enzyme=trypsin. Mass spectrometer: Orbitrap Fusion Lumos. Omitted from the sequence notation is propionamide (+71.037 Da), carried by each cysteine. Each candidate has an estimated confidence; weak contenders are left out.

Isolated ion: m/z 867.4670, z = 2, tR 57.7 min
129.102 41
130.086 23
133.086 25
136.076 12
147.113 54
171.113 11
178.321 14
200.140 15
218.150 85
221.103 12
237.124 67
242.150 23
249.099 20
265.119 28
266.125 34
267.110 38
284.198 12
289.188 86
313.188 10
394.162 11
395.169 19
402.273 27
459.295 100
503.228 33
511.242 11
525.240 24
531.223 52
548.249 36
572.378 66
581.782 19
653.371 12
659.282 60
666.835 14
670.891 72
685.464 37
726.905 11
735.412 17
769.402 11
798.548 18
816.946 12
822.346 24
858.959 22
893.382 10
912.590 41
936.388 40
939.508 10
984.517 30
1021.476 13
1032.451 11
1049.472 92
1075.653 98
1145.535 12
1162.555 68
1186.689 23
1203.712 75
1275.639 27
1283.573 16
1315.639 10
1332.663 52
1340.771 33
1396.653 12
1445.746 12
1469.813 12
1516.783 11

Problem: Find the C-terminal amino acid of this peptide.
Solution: K, that is, lysine.

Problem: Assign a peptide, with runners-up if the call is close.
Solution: TYEHQYNLLLGLAAK
Posterior probability: 0.99

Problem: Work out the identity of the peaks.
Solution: 147.113 y1 +K, 218.150 y2 +A, 289.188 y3 +A, 402.273 y4 +L, 459.295 y5 +G, 572.378 y6 +L, 685.464 y7 +L, 798.548 y8 +L, 912.590 y9 +N, 1075.653 y10 +Y, 1203.712 y11 +Q, 1340.771 y12 +H, 670.891 y12++, 1469.813 y13 +E, 735.412 y13++, 816.946 y14++ +Y, 265.119 b2 +TY, 394.162 b3 +E, 531.223 b4 +H, 659.282 b5 +Q, 822.346 b6 +Y, 936.388 b7 +N, 1049.472 b8 +L, 525.240 b8++, 1162.555 b9 +L, 581.782 b9++, 1275.639 b10 +L, 1332.663 b11 +G, 666.835 b11++, 1445.746 b12 +L, 1516.783 b13 +A, 129.102 y1-H2O, 130.086 y1-NH3, 200.140 y2-H2O, 1186.689 y11-NH3, 726.905 y13-NH3++, 1032.451 b8-NH3, 1145.535 b9-NH3, 1315.639 b11-NH3, 237.124 a2, 503.228 a4, 1021.476 a8, 858.959 precursor-NH3++, 171.113 LG internal, 242.150 GLA internal, 249.099 EH-H2O internal, 266.125 HQ internal, 267.110 EH internal, 284.198 LLG internal, 313.188 GLAA internal, 395.169 EHQ internal, 136.076 immonium Y